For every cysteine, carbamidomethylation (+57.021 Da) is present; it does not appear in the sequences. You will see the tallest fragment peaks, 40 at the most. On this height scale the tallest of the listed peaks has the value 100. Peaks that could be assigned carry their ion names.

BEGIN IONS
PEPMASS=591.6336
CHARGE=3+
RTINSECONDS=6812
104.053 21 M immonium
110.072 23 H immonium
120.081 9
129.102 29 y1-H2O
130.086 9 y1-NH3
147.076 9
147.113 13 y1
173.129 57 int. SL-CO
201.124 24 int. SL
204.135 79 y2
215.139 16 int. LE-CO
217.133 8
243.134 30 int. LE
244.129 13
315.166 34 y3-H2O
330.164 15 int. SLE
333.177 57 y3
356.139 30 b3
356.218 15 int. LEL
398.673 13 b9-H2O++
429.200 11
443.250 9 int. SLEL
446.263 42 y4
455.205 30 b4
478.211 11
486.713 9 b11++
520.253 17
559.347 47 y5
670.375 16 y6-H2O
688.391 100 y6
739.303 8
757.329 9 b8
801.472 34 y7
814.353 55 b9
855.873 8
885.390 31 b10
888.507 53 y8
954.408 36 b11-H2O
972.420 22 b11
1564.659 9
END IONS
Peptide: MSHVSTGGGASLELLEGK
Confidence: high, 99%
Mods: none
Formula: C74H125N21O27S
Calculated monoisotopic mass: 1771.8774 Da
Matched intensity: 90%
Precursor neutral mass: 1771.879 Da

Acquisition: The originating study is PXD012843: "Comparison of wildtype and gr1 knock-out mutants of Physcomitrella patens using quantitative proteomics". Sample organism: Physcomitrium patens. Proteolysis: trypsin. The instrument in this experiment was Q Exactive; ions were fragmented by HCD.